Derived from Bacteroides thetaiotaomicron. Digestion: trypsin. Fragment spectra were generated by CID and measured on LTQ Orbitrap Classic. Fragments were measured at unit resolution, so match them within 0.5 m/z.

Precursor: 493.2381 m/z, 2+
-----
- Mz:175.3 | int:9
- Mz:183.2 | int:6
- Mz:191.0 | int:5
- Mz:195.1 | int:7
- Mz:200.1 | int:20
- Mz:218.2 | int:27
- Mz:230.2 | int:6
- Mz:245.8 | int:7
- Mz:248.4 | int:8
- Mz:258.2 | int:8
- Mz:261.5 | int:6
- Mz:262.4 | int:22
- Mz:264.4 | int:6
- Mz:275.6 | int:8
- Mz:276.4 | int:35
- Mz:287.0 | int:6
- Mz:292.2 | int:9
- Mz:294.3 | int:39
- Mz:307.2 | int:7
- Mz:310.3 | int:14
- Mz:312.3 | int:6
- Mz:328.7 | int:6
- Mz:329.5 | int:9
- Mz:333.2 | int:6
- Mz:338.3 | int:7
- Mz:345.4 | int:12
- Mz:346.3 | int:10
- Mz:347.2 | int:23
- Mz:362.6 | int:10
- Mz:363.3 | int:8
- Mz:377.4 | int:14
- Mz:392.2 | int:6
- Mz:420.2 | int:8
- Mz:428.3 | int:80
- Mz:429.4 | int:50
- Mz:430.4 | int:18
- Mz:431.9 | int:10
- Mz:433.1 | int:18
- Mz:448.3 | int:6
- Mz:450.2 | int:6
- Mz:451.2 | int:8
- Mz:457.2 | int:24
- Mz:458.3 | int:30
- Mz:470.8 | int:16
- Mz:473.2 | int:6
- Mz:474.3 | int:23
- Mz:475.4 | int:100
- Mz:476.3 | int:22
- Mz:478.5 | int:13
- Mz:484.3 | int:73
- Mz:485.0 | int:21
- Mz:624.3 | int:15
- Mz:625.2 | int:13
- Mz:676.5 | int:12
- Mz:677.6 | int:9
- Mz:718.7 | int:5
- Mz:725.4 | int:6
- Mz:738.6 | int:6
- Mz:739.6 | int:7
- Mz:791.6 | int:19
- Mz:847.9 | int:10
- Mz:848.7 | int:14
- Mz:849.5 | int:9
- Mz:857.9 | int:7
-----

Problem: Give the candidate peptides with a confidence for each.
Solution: HGDSVQNTK 99%

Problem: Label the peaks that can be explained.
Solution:
195.1 → b2
245.8 → y4++
248.4 → y2
292.2 → b3-H2O
310.3 → b3
345.4 → y3-NH3
478.5 → b5-H2O
484.3 → precursor-H2O++
624.3 → b6
676.5 → y6
738.6 → b7
791.6 → y7
848.7 → y8

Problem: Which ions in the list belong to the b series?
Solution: b2, b3, b6 and b7.